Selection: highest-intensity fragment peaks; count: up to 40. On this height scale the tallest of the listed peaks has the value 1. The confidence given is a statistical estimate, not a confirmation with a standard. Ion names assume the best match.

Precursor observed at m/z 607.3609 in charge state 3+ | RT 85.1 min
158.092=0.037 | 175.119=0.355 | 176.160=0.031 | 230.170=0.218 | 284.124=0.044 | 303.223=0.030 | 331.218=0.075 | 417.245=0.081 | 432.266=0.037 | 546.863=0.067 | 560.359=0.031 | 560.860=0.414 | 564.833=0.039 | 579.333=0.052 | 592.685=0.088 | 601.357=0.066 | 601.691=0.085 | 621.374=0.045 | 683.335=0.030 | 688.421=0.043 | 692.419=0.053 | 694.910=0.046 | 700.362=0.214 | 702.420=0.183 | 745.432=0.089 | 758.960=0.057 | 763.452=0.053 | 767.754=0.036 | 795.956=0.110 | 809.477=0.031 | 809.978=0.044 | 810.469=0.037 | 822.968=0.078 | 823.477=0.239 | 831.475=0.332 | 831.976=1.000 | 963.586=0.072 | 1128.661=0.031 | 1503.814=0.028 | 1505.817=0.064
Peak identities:
m/z 175.119: y1+ +R
m/z 417.245: y3+ +IE
m/z 700.362: y6+ +PGE
m/z 1128.661: y8+ +AK[+229.1629]
m/z 564.833: y8++
m/z 621.374: y9++ +L
m/z 694.910: y10++ +F
m/z 745.432: y11++ +T
m/z 331.218: b1+ +[+229.1629]-T
m/z 432.266: b2+ +T
m/z 579.333: b3+ +F
m/z 692.419: b4+ +L
m/z 763.452: b5+ +A
m/z 560.860: b6++ +K[+229.1629]
m/z 702.420: b9++ +PGE
m/z 758.960: b10++ +I
m/z 823.477: b11++ +E
m/z 158.092: y1-NH3+
m/z 683.335: y6-NH3+
m/z 303.223: a1+
m/z 601.357: prec-H2O+++
m/z 601.691: prec-NH3+++
m/z 284.124: PGE internal
m/z 230.170: whole tag
Likeliest peptide: [+229.1629]-TTFLAK[+229.1629]PGEIER, firm
Modified residues: a TMT 6/10/11-plex tag on the N-terminus and a TMT 6/10/11-plex tag on K6; Chemical formula: C77[13C]8H140N18[15N]2O23; Share of listed intensity explained: 55%; Cleavages seen: 9 of 11; Source protein: Large ribosomal subunit protein uL13 (rplM, A0A0D6U8S2); Position in protein: 3-14; Protein's organism: Lacticaseibacillus rhamnosus

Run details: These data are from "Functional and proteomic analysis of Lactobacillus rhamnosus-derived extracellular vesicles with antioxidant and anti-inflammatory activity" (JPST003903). The material is from Lacticaseibacillus rhamnosus. Sample conditions: strain: BS-Pro-8 (KCTC 15876BP); material: bacterial vesicles (extracellular vesicles and cell-derived vesicles, pooled); method: TMT 6-plex, nano-LC C18, Orbitrap Exploris 480; tmt channels: extracellular vesicles and cell-derived vesicles. Proteolysis: trypsin. Fragmentation technique: HCD.